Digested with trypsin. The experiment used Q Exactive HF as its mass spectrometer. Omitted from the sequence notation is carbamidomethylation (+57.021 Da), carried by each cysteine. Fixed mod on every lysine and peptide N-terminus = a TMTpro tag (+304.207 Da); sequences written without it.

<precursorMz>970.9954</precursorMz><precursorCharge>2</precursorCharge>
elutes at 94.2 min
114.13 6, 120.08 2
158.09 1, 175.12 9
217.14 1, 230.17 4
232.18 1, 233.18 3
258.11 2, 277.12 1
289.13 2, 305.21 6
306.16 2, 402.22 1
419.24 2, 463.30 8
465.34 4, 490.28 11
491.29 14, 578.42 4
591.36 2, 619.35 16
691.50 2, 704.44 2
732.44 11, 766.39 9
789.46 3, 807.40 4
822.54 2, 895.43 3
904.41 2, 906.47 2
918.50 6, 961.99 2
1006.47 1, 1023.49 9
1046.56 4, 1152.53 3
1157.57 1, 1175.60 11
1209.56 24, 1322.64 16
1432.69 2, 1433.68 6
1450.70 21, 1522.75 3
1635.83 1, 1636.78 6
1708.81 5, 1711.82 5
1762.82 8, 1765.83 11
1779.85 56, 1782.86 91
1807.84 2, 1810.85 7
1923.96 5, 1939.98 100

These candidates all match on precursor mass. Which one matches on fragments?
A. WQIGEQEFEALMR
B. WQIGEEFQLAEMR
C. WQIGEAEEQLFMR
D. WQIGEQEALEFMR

A, namely WQIGEQEFEALMR.

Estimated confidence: 0.99
Identified fragments: 120.08 Imm-F, 158.09 y1-17, 175.12 y1, 289.13 y2-17, 305.21 cleaved tag, 306.16 y2, 402.22 y3-17, 419.24 y3, 463.30 a1, 490.28 y4, 491.29 b1, 591.36 a2, 619.35 b2, 704.44 a3, 732.44 b3, 766.39 y6, 789.46 b4, 895.43 y7, 918.50 b5, 961.99 prec-18^2+, 1006.47 y8-17, 1023.49 y8, 1046.56 b6, 1152.53 y9, 1175.60 b7, 1209.56 y10, 1322.64 y11, 1432.69 y12-18, 1450.70 y12, 1522.75 b10, 1635.83 b11